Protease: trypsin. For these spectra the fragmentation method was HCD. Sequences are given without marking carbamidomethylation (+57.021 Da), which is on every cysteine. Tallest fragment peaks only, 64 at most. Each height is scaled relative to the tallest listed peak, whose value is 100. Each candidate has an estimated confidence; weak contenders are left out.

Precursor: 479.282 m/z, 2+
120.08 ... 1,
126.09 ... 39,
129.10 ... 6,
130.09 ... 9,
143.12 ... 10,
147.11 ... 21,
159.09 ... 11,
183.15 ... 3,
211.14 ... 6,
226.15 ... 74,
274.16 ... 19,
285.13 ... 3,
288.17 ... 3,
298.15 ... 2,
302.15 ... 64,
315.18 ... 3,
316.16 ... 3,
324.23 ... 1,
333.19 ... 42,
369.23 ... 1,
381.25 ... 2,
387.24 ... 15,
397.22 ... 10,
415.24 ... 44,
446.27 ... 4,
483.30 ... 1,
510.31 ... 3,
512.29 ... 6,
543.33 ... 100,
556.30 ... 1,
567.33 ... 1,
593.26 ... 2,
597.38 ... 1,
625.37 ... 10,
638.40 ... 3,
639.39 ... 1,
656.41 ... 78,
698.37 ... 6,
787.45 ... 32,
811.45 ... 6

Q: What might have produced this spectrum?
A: (ac)-KMIPIWK - 99%

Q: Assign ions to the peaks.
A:
  129.10 y_1-H2O
  130.09 y_1-NH3
  143.12 a_1
  147.11 y_1
  159.09 imm(W)
  183.15 int. IP-CO
  211.14 int. IP
  274.16 a_2
  285.13 b_2-NH3
  302.15 b_2
  315.18 y_2-H2O
  316.16 y_2-NH3
  324.23 int. IPI
  333.19 y_2
  387.24 a_3
  397.22 b_3-H2O
  415.24 b_3
  446.27 y_3
  510.31 int. IPIW
  512.29 b_4
  543.33 y_4
  597.38 a_5
  625.37 b_5
  656.41 y_5
  787.45 y_6
  811.45 b_6

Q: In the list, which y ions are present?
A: y1, y2, y3, y4, y5 and y6.

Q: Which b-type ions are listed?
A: b2, b3, b4, b5 and b6.

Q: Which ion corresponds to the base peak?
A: The identity of the m/z 543.33 peak is y_4: the last 4 residues (PIWK), charge 1+.